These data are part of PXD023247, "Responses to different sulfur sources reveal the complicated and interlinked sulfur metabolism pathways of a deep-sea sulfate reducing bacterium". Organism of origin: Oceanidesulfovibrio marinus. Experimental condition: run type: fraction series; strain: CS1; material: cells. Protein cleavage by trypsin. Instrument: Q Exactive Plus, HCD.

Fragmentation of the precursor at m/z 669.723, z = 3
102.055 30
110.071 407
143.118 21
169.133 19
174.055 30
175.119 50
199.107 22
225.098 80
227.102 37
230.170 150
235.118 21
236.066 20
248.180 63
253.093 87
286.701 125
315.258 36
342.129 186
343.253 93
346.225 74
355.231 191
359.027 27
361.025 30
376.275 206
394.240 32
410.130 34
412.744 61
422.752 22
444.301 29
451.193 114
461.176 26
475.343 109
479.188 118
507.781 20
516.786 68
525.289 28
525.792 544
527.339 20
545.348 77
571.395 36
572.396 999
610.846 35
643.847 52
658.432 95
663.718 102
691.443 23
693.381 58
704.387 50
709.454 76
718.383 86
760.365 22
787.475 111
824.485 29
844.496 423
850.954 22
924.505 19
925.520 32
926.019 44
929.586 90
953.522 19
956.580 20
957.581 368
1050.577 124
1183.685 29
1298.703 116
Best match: [+229.1629]-ITTIEGIPEDHPVK[+229.1629] (very strong)
Mods: a TMT 6/10/11-plex tag on the N-terminus and a TMT 6/10/11-plex tag on K14
Theoretical neutral mass: 2006.1454 Da
Neutral mass: 2006.147 Da
Order not shown by the fragments: none
Peak annotations: 572.396 -> y3, 525.792 -> y7^2+, 844.496 -> b6, 110.071 -> imm H, 957.581 -> b7, 376.275 -> y1, 355.231 -> y4^2+, 342.129 -> int. PED, 230.170 -> tag ion, 286.701 -> y3^2+, 1050.577 -> y7, 479.188 -> int. PEDH, 1298.703 -> b10, 787.475 -> b5, 475.343 -> y2, 663.718 -> precursor-H2O^3+, 658.432 -> b4, 343.253 -> b1, 929.586 -> a7, 253.093 -> int. DH, 718.383 -> b11^2+, 225.098 -> int. DH-CO, 545.348 -> b3, 709.454 -> y4, 516.786 -> y7-H2O^2+, 412.744 -> y5^2+, 227.102 -> int. PE, 315.258 -> a1, 610.846 -> y9^2+, 102.055 -> imm E, 824.485 -> y5, 1183.685 -> b9, 444.301 -> b2, 691.443 -> y4-H2O, 199.107 -> int. PE-CO, 235.118 -> int. HP, 527.339 -> b3-H2O, 953.522 -> y6